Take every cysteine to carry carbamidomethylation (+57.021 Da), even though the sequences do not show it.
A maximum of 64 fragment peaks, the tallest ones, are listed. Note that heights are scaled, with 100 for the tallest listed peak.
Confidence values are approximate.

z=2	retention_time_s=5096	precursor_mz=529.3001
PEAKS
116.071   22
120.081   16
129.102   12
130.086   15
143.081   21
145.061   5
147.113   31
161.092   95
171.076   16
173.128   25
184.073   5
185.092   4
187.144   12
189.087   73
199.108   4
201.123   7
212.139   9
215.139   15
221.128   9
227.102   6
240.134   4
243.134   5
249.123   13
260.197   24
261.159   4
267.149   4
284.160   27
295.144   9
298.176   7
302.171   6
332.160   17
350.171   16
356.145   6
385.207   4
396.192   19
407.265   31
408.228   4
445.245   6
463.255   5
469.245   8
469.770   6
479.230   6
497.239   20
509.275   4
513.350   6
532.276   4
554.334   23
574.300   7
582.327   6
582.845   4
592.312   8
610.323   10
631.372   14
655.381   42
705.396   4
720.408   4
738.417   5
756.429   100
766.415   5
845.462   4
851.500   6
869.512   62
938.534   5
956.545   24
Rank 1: TSLTTFFIK
Match confidence: 0.99
Could also be: none found
Mods: none; Precursor mass error: +0.1 ppm; Matched intensity: 80%; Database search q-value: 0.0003; Source protein: Vigilin (A0A0F7SKU2); Species: Phaffia rhodozyma; Measured neutral mass: 1056.586 Da; Residues whose order the peaks leave open: none
Explained peaks: 120.08 imm F, 129.10 y1-H2O+, 130.09 y1-NH3+, 147.11 y1+, 161.09 a2+, 171.08 b2-H2O+, 173.13 internal-SL-CO, 187.14 internal-LT-CO, 189.09 b2+, 201.12 internal-SL, 215.14 internal-LT, 221.13 internal-TF-CO, 249.12 internal-TF, 260.20 y2+, 261.16 internal-FI, 267.15 internal-FF-CO, 284.16 b3-H2O+, 295.14 internal-FF, 302.17 b3+, 332.16 internal-TTF-H2O, 350.17 internal-TTF, 385.21 b4-H2O+, 396.19 internal-TFF, 407.27 y3+, 408.23 internal-FFI, 463.26 internal-LTTF, 469.77 y8-H2O++, 497.24 internal-TTFF, 509.28 internal-TFFI, 554.33 y4+, 655.38 y5+, 738.42 y6-H2O+, 756.43 y6+, 851.50 y7-H2O+, 869.51 y7+, 938.53 y8-H2O+, 956.55 y8+

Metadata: The material is from Phaffia rhodozyma. The sample: strain: CBS 6938; material: cells; time: 12 h culture; extract: K-ε-GG ubiquitin remnant peptide enrichment. Digestion protease: trypsin. Mass spectrometer Q Exactive HF-X, fragmentation HCD.